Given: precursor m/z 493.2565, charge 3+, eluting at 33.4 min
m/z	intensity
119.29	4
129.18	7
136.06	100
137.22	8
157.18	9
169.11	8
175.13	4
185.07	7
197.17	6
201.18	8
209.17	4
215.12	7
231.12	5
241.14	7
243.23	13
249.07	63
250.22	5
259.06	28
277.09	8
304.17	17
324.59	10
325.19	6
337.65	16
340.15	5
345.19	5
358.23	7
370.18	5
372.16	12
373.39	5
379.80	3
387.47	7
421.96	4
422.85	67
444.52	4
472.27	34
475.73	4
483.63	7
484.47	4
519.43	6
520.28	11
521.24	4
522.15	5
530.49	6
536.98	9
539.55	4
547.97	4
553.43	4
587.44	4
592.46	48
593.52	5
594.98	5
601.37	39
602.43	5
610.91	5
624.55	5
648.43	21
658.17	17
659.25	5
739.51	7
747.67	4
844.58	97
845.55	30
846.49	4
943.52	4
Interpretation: YLEEVPVKSEER - almost certain
Modifications: none; Calculated monoisotopic mass: 1476.7460 Da; Matched intensity: 71%; Bond coverage: 9 of 11; Protein's organism: Methylorubrum extorquens
Assigned peaks: 136.06 is Imm-Y; 157.18 is y1-18; 175.13 is y1; 249.07 is a2; 259.06 is b2-18; 277.09 is b2; 304.17 is y2; 324.59 is y5^2; 422.85 is y7^2; 472.27 is y8^2; 520.28 is y4; 521.24 is y4 iso1; 536.98 is y9^2; 592.46 is y10-18^2; 601.37 is y10^2; 648.43 is y5; 658.17 is y11^2; 844.58 is y7; 845.55 is y7 iso1; 943.52 is y8

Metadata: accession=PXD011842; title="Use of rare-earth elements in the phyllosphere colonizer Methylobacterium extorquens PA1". The biological source of the sample is Methylorubrum extorquens PA1. Proteins were digested with trypsin. Setup: Orbitrap Fusion, HCD. MS2 resolution: low (0.5 m/z tolerance).